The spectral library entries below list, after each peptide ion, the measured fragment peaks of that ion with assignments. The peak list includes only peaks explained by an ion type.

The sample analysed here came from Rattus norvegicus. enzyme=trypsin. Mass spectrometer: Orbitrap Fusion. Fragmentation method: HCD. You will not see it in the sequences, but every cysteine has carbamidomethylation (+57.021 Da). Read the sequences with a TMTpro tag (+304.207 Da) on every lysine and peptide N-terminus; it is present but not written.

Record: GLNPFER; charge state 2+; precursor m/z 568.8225
<pre>
• 120.081	5.5 (imm. F)
• 157.108	4.3 (y1-H2O)
• 158.092	13.7 (y1-NH3)
• 175.119	95.8 (y1)
• 287.135	11.2 (y2-NH3)
• 304.161	7.2 (y2)
• 305.214	8.2 (whole tag)
• 359.171	4.9 (int NPF)
• 362.236	23.4 (b1)
• 374.171	17.3 (int PFE)
• 434.203	10.2 (y3-NH3)
• 447.324	7.8 (a2)
• 475.319	19.6 (b2)
• 488.214	3.6 (int NPFE)
• 531.256	40.9 (y4-NH3)
• 548.282	30.3 (y4)
• 561.367	9.1 (a3)
• 589.362	100.0 (b3)
• 645.298	19.2 (y5-NH3)
• 662.325	7.2 (y5)
• 775.409	3.6 (y6)
• 805.488	8.4 (a5)
• 833.483	6.4 (b5)
</pre>
Posterior probability: 0.98

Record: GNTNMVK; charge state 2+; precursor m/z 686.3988
<pre>
• 216.098	5.1 (int NT)
• 305.214	35.1 (whole tag)
• 330.140	2.7 (int NTN)
• 334.241	5.7 (a1)
• 362.236	28.2 (b1)
• 448.284	7.2 (a2)
• 451.319	100.0 (y1)
• 476.278	29.8 (b2)
• 549.331	10.4 (a3)
• 550.388	40.9 (y2)
• 577.326	21.6 (b3)
• 663.375	7.1 (a4)
• 673.358	3.8 (b4-H2O)
• 674.341	3.3 (b4-NH3)
• 677.392	4.0 (prec-H2O 2+)
• 677.886	14.7 (prec-NH3 2+)
• 681.428	21.8 (y3)
• 691.369	62.2 (b4)
• 794.414	17.6 (a5)
• 795.471	18.5 (y4)
• 805.382	3.4 (b5-NH3)
• 822.409	65.7 (b5)
• 893.483	9.3 (a6)
• 896.518	8.8 (y5)
• 904.450	4.3 (b6-NH3)
• 921.477	45.0 (b6)
• 1010.561	5.3 (y6)
</pre>
Posterior probability: 0.99

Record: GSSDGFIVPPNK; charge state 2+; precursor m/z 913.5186
<pre>
• 120.081	4.7 (imm. F)
• 305.214	31.5 (whole tag)
• 362.235	6.8 (b1)
• 449.268	4.6 (b2)
• 451.319	26.5 (y1)
• 565.363	11.6 (y2)
• 651.326	17.3 (b4)
• 662.415	19.5 (y3)
• 708.346	7.9 (b5)
• 759.468	100.0 (y4)
• 827.420	11.7 (a6)
• 855.416	32.6 (b6)
• 940.509	5.1 (a7)
• 941.507	6.1 (a7 iso1)
• 968.500	30.7 (b7)
• 1067.569	17.8 (b8)
</pre>
Posterior probability: 0.99

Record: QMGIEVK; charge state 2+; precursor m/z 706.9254
<pre>
• 305.214	67.3 (whole tag)
• 405.278	14.2 (a1)
• 433.273	51.6 (b1)
• 451.319	100.0 (y1)
• 536.319	9.0 (a2)
• 550.388	21.4 (y2)
• 564.313	9.0 (b2)
• 621.334	21.0 (b3)
• 661.417	6.4 (y3-H2O)
• 679.430	23.1 (y3)
• 734.417	18.4 (b4)
• 849.535	14.0 (y5)
• 863.460	33.9 (b5)
• 962.529	24.9 (b6)
• 980.577	16.5 (y6)
</pre>
Posterior probability: 0.99

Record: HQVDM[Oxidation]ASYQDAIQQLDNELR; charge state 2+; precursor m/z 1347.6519
<pre>
• 158.092	8.3 (y1-NH3)
• 175.119	39.3 (y1)
• 271.176	9.3 (y2-NH3)
• 288.203	30.0 (y2)
• 305.215	37.3 (whole tag)
• 414.278	47.5 (a1)
• 442.273	77.2 (b1)
• 531.288	72.4 (y4)
• 542.335	10.0 (a2)
• 570.331	49.5 (b2)
• 641.405	14.0 (a3)
• 669.400	24.5 (b3)
• 756.431	8.9 (a4)
• 759.398	11.2 (y6)
• 784.428	41.2 (b4)
• 867.463	9.8 (b5-CH4SO)
• 887.458	10.4 (y7)
• 1015.509	8.3 (y8)
• 1016.520	9.0 (y8 iso1)
• 1199.636	26.6 (y10)
• 1316.660	100.0 (b9-CH4SO)
</pre>
Posterior probability: 0.99